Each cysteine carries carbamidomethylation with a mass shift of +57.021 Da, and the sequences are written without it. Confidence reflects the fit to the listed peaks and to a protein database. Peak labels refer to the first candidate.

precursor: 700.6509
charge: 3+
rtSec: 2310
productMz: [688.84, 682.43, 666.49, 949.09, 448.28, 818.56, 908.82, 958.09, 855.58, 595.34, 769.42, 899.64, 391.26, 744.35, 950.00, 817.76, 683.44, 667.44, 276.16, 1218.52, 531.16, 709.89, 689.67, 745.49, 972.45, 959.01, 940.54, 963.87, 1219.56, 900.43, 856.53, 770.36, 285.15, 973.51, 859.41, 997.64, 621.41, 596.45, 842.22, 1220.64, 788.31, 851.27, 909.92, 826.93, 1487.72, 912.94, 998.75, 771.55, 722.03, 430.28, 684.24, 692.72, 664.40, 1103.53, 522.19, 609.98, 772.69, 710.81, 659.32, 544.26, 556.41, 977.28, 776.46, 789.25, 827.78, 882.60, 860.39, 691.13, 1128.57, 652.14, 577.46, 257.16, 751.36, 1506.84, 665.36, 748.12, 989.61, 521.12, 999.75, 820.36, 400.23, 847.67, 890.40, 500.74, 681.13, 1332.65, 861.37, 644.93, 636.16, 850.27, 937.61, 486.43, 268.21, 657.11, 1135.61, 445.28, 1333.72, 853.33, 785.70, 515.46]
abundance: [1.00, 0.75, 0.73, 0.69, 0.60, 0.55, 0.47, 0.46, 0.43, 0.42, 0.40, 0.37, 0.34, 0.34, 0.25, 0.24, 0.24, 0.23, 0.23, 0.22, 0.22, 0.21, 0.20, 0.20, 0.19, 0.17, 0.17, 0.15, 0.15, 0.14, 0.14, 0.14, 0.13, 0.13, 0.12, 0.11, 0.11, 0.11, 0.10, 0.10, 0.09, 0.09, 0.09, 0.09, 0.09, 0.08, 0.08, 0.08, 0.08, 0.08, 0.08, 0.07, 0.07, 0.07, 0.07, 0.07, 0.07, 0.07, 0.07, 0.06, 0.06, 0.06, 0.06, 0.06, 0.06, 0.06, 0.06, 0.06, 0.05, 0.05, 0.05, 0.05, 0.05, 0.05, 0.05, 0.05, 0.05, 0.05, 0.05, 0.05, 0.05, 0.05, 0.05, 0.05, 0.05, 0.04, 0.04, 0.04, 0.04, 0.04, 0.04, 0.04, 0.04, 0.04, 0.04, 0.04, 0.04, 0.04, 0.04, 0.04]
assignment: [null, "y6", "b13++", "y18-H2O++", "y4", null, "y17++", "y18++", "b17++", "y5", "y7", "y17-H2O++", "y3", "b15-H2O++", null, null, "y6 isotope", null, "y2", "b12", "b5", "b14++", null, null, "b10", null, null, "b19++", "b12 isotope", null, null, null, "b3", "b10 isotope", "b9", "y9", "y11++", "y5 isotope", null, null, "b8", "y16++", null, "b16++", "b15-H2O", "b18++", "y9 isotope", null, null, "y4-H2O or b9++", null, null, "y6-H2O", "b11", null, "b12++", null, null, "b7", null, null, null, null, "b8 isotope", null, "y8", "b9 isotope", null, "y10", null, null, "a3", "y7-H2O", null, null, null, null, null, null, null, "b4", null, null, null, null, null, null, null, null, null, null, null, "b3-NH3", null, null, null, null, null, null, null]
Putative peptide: NAVDMGAEAIMDLSSFGDTR
How sure: 0.99
Elemental formula: C86H138N24O33S2 | Mass error: +0.4 ppm | Cleavages seen: 17 of 19 | Species: Eubacterium limosum | Neutral mass: 2098.931 Da

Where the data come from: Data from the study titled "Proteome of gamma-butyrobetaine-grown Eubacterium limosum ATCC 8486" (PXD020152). The sample was taken from Eubacterium limosum. Sample details: strain: ATCC 8486; genome: CP019962.1; material: cells; treatment: gamma-butyrobetaine as growth substrate; dose: 50 mM; medium: defined anaerobic low salt medium. Digested with trypsin. The peptides were measured on Orbitrap Fusion. Fragment m/z values are accurate only to about 0.5.